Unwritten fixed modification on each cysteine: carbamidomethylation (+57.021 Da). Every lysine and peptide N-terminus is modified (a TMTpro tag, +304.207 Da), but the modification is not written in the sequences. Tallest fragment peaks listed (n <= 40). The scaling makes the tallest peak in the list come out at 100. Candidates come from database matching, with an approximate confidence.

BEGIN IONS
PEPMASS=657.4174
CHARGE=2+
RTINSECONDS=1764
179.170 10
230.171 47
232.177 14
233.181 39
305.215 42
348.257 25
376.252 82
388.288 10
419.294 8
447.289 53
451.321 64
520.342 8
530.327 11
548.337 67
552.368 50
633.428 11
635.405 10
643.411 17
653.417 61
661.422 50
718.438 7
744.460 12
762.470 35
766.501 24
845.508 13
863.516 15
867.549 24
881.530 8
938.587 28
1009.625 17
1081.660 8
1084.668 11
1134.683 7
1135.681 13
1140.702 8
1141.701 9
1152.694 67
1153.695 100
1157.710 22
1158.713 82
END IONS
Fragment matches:
m/z 451.321: y1
m/z 552.368: y2
m/z 653.417: y3
m/z 766.501: y4
m/z 867.549: y5
m/z 938.587: y6
m/z 376.252: b1
m/z 447.289: b2
m/z 548.337: b3
m/z 661.422: b4
m/z 762.470: b5
m/z 863.516: b6
m/z 635.405: y3-H2O
m/z 530.327: b3-H2O
m/z 643.411: b4-H2O
m/z 744.460: b5-H2O
m/z 845.508: b6-H2O
m/z 348.257: a1
m/z 419.294: a2
m/z 520.342: a3
m/z 633.428: a4
m/z 305.215: tag ion
Call: AATLTTK
Confidence: very high, 99%
Lower-ranked matches: nothing close
Theoretical neutral mass: 1312.8211 Da; Error: -0.7 ppm; Share of listed intensity explained: 60%; Backbone bonds with an ion: 6 of 6; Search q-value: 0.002; Source protein: Ribonucleoside-diphosphate reductase large subunit (RRM1, P23921); Species: Homo sapiens; Neutral mass: 1312.820 Da; Residues whose order the peaks leave open: none

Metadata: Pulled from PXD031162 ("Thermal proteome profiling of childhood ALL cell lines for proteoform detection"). The sample analysed here came from Homo sapiens. The sample: material: cells; health: childhood B cell precursor acute lymphoblastic leukemia; extract: soluble protein after heat treatment; fraction: 57. Protein digestion was performed with trypsin. Fragment spectra were generated by HCD and measured on Q Exactive HF.